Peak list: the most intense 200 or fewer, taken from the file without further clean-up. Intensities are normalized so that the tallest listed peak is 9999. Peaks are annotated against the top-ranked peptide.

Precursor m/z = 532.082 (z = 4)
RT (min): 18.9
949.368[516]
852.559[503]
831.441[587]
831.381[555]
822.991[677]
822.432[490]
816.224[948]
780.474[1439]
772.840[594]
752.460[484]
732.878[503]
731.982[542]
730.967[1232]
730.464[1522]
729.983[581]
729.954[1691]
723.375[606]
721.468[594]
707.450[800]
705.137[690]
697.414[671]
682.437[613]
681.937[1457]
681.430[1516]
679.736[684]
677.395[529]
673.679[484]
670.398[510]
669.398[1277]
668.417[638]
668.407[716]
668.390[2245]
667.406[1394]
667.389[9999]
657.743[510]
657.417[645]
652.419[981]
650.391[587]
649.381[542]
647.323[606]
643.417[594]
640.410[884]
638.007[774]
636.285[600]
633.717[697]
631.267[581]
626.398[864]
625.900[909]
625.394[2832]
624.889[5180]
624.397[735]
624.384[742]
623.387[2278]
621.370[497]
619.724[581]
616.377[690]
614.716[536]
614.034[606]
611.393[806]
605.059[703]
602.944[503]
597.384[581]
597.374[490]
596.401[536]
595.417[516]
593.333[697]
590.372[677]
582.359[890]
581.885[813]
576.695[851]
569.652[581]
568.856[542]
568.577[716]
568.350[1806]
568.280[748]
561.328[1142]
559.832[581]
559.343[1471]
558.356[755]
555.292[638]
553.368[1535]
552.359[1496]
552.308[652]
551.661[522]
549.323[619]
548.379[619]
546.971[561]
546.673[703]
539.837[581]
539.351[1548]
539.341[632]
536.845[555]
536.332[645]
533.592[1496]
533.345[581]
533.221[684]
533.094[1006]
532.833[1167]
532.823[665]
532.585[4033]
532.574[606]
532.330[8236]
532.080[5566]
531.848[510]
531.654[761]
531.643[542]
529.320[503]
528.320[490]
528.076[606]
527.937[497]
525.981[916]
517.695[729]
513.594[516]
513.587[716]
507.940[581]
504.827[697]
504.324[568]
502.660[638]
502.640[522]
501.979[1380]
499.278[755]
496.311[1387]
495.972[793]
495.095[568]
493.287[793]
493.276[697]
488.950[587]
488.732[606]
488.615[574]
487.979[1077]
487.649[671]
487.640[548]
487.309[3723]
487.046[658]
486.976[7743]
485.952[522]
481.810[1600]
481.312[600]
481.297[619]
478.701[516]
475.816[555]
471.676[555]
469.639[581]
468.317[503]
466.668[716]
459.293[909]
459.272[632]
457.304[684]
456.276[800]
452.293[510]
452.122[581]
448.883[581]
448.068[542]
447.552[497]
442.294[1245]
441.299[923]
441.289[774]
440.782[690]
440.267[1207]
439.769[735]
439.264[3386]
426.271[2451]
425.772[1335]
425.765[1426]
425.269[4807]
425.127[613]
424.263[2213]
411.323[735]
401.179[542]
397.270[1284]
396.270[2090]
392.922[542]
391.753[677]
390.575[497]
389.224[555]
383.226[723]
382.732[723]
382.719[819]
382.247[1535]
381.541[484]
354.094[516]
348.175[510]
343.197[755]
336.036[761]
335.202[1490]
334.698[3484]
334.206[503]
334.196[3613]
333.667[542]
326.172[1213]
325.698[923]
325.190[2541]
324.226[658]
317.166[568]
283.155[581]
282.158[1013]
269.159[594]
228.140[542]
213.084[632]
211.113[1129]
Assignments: 269.159 [y2+], 382.247 [y3+], 623.387 [y5+], 504.324 [y8++], 568.350 [y9++], 624.889 [y10++], 681.430 [y11++], 729.954 [y12++], 486.976 [y12+++], 228.140 [b2+], 424.263 [b4+], 552.359 [b5+], 667.389 [b6+], 334.196 [b6++], 382.719 [b7++], 439.264 [b8++], 559.832 [b10++], 539.341 [b14+++], 619.724 [b16+++], 657.417 [b17+++], 493.276 [y4-NH3+], 616.377 [y10-NH3++], 649.381 [b6-H2O+], 325.190 [b6-H2O++], 396.270 [a4+], 532.080 [parent++++], 213.084 [int DP], 324.226 [int PLL], 326.172 [int DPL], 343.197 [int VKD], 468.317 [int LQLL], 439.769 [b8++ iso1], 487.309 [y12+++ iso1], 487.640 [y12+++ iso2], 504.827 [y8++ iso1], 532.330 [parent++++ iso1], 532.585 [parent++++ iso2], 532.833 [parent++++ iso3], 568.856 [y9++ iso1], 624.384 [y5+ iso1], 625.394 [y10++ iso1], 625.900 [y10++ iso2], 626.398 [y10++ iso3], 668.390 [b6+ iso1], 669.398 [b6+ iso2], 670.398 [b6+ iso3], 681.937 [y11++ iso1], 682.437 [y11++ iso2]
Peptide: ARPVKDPLLQKKQLQLLH (prob. 99%)
Chemical formula: C97H169N29O24 | Calculated monoisotopic mass: 2124.2895 Da | Cleavages seen: 13 of 17 | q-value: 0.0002 | Order not shown by the fragments: A1-R2, P3-V4, K11-Q13

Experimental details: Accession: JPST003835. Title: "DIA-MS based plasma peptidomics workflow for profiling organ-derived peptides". The sample comes from Mus musculus. Sample conditions: material: kidney; extract: endogenous peptide extract. No protease digestion was performed before the peptides were measured. Source instrument: timsTOF HT.